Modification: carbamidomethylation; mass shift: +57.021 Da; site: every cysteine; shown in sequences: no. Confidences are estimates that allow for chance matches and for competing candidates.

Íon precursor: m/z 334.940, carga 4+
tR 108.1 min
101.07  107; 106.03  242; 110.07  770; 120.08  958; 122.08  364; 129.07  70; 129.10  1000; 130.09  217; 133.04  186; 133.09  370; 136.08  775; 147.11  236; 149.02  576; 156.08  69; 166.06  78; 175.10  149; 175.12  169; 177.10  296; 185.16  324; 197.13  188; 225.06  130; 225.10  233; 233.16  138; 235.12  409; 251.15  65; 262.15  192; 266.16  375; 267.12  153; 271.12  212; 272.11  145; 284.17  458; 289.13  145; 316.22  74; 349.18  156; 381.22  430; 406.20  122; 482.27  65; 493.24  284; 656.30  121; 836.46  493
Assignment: VLCKPGSITPHK 0.90
Mods: only the fixed ones | Formula: C59H101N17O16S | Theoretical neutral mass: 1335.7333 Da | Explained intensity: 39% | Backbone bonds with an ion: 5 of 11 | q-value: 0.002 | Protein match: Elongation factor Tu (tuf, P56003) | Location: 297-308 | Observed mass: 1335.731 Da | Termini: one end was not made by the enzyme
Ion assignments:
147.11  y1
284.17  y2
381.22  y3
482.27  y4
836.46  y8
129.10  y1-H2O
130.09  y1-NH3
266.16  y2-H2O
185.16  a2
110.07  imm. H
133.04  imm. C(cam)

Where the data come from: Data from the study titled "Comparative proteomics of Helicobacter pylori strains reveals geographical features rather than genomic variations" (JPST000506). The sample: organism: Helicobacter pylori. Digestion: trypsin.